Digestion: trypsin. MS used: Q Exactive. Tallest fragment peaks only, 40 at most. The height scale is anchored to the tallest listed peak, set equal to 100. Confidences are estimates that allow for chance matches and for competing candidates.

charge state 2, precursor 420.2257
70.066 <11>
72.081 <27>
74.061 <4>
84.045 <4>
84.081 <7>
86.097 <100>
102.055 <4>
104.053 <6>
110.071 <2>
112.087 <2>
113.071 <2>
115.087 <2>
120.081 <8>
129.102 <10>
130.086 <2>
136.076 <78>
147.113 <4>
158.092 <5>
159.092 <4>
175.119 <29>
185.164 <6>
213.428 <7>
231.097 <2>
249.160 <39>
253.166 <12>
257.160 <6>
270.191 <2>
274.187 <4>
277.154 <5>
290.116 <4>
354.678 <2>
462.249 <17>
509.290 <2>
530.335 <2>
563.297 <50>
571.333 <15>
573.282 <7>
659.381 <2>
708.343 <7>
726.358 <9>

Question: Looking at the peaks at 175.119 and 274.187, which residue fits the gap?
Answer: The gap amounts to 99.068; the matching residue is valine (V) at residue mass 99.068.

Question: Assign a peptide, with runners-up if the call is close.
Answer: LYTGMVR, confident, 99%

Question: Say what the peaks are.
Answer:
  175.12 y1+ +R
  274.19 y2+ +V
  462.25 y4+ +GM
  563.30 y5+ +T
  726.36 y6+ +Y
  277.15 b2+ +LY
  158.09 y1-NH3+
  257.16 y2-NH3+
  708.34 y6-H2O+
  354.68 y6-H2O++
  249.16 a2+
  290.12 internal-TGM
  72.08 V immonium
  74.06 T immonium
  86.10 L/I immonium
  104.05 M immonium
  112.09 R-NH3 immonium
  136.08 Y immonium

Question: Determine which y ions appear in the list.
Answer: y1, y2, y4, y5 and y6.

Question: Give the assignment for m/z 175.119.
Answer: The peak at m/z 175.119 comes from y1+, that is, the last residue (R), charge 1+.

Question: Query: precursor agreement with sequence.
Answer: Since the calculated m/z is 420.2258, the error works out to -0.3 ppm.

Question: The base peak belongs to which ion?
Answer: m/z 86.097 is assigned as L/I immonium, that is, the immonium ion of leucine or isoleucine.